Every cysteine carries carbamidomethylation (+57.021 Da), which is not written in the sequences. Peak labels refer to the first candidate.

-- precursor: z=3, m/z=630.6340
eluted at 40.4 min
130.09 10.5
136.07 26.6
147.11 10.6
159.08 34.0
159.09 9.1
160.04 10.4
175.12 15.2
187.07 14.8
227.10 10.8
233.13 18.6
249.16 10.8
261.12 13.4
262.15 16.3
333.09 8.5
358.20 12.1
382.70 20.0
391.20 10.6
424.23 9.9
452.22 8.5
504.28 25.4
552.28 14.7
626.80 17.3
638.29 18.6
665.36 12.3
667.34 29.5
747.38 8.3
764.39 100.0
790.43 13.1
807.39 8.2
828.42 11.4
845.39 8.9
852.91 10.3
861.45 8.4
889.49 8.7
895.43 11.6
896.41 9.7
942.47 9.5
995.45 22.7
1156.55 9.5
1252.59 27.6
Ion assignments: 175.12 [y1] | 262.15 [y2] | 504.28 [y4] | 667.34 [y5] | 764.39 [y6] | 382.70 [y6 2+] | 895.43 [y7] | 1252.59 [y10] | 626.80 [y10 2+] | 187.07 [b2] | 638.29 [b6] | 995.45 [b9] | 159.08 [a2] | 233.13 [PY-CO internal] | 261.12 [PY internal] | 452.22 [SLNH internal] | 136.07 [imm. Y]
Ranked matches:
1. DASLNHPPYMPYLESR, 99%
Mods: none; Molecular formula: C84H124N22O26S; Calculated mass: 1888.8778 Da; Precursor mass error: +1.3 ppm; Share of listed intensity explained: 64%; Bond coverage: 8 of 15; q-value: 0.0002; Precursor neutral mass: 1888.880 Da; Residues the ladder does not order: D1-A2, S3-H6, P7-Y9, L13-E14

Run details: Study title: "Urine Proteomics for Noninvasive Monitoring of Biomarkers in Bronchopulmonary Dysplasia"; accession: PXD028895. Material from Homo sapiens was analysed. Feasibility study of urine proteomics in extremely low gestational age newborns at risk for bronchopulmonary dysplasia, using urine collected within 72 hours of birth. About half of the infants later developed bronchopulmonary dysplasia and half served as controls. Sample conditions: material: urine; time: within 72 hours of birth; extract: MStern Blotting tryptic digest. The proteins were cleaved with trypsin. Data were collected with HCD fragmentation on Q Exactive.